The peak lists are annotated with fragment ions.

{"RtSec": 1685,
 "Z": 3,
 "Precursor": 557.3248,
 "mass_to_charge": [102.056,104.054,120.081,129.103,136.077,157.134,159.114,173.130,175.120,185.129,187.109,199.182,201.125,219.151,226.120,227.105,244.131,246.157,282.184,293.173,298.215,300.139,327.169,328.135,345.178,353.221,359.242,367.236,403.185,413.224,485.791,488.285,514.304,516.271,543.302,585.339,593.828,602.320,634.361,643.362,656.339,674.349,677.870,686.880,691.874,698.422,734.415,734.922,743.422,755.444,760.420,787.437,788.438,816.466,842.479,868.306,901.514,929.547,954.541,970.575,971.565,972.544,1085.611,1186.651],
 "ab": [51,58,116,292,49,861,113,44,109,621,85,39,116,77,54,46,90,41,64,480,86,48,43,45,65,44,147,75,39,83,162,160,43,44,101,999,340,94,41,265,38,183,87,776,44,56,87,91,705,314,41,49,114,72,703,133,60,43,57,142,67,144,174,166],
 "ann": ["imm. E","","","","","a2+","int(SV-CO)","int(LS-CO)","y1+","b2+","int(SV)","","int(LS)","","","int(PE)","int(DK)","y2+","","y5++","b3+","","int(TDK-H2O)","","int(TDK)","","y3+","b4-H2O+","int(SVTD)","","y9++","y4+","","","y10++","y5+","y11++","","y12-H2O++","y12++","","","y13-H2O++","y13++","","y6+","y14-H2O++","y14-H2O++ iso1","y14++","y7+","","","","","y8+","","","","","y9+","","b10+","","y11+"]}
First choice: ALLSVTDKSGLPELAR
Estimated confidence: secure
Formula: C73H128N20O24; Theoretical neutral mass: 1668.9410 Da; Cleavages seen: 14 of 15

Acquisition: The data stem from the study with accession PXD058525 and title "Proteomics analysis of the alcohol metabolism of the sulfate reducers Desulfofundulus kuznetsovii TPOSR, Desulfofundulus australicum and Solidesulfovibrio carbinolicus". Experimental condition: material: cells; genotype: wild type; treatment: electron donor: ethanol; dose: 20 mM; medium: sulfate basal medium with cobalt and vitamin B12; time: mid-exponential phase. Peptides were generated by digestion with trypsin. The fragmentation method was HCD, and the measurements were made on Orbitrap Exploris 480.